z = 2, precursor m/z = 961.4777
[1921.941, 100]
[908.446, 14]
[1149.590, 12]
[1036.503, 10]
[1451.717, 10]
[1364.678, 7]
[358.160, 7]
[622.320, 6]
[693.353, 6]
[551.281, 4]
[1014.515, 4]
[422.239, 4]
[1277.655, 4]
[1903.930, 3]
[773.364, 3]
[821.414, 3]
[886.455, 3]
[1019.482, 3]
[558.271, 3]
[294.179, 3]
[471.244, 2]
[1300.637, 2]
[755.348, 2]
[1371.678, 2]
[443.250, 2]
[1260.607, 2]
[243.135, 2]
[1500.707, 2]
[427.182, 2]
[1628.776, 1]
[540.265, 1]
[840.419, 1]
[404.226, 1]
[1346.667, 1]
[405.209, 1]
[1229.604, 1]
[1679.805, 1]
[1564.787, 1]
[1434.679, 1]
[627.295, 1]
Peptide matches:
- IEDLSSQLQSQAAEQFK, probability 99%
Bonds covered: 14 of 16; Neutral mass: 1920.941 Da
Peaks accounted for: 1921.941 -> parent; 908.446 -> y8; 1149.590 -> y10; 1036.503 -> y9; 1451.717 -> y13; 1364.678 -> y12; 358.160 -> b3; 622.320 -> y5; 693.353 -> y6; 551.281 -> y4; 1014.515 -> b9; 422.239 -> y3; 1277.655 -> y11; 773.364 -> b7; 821.414 -> y7; 886.455 -> b8; 1019.482 -> y9-NH3; 558.271 -> b5; 294.179 -> y2; 471.244 -> b4; 1300.637 -> b12; 755.348 -> b7-H2O; 1371.678 -> b13; 443.250 -> a4; 1260.607 -> y11-NH3; 243.135 -> b2; 1500.707 -> b14; 1628.776 -> b15; 540.265 -> b5-H2O; 840.419 -> y15²⁺; 404.226 -> y3-H2O; 1346.667 -> y12-H2O; 405.209 -> y3-NH3; 1229.604 -> b11; 1679.805 -> y15; 1564.787 -> y14; 1434.679 -> y13-NH3; 627.295 -> b6-H2O

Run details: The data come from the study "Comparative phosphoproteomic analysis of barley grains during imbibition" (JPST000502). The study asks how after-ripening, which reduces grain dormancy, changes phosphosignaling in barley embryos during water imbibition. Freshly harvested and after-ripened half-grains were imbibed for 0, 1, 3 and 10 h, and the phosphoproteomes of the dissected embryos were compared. Sample details: organism: Hordeum vulgare; strain: Golden Promise; material: embryo; extract: phosphopeptide enrichment (HAMMOC, titania). The peptides result from digestion with trypsin. What were the spectra measured on? TripleTOF 5600.